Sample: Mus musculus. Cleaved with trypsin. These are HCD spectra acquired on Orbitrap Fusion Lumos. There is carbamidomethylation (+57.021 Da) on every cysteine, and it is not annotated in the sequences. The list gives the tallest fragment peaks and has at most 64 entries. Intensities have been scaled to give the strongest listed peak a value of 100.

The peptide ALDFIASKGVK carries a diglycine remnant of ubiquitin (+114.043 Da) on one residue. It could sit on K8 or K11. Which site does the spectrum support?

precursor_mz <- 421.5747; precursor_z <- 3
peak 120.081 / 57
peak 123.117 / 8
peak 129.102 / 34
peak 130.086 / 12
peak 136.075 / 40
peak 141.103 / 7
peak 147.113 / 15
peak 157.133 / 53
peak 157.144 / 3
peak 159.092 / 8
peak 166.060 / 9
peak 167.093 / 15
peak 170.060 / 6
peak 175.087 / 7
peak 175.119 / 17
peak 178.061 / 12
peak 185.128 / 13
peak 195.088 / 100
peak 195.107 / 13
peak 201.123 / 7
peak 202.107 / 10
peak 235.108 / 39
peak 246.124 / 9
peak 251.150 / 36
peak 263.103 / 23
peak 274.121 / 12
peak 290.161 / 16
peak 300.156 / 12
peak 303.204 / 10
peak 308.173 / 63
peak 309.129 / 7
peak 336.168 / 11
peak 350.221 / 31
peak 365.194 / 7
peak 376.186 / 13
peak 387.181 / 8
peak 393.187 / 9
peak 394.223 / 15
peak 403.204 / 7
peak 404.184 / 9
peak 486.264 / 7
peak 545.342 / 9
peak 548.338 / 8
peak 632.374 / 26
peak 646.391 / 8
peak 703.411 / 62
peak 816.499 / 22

The modification is placed on K8, which gives ALDFIASK(gg)GVK. Ion evidence (y1 at 147.113 and y3 at 303.204) fits K8, not K11.

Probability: 99%
Explained peaks:
703.411: y6
120.081: immonium F
157.133: a2
129.102: y1-H2O
632.374: y5
816.499: y7
147.113: y1
185.128: b2
376.186: internal LDF
300.156: b3
130.086: y1-NH3
303.204: y3
545.342: y4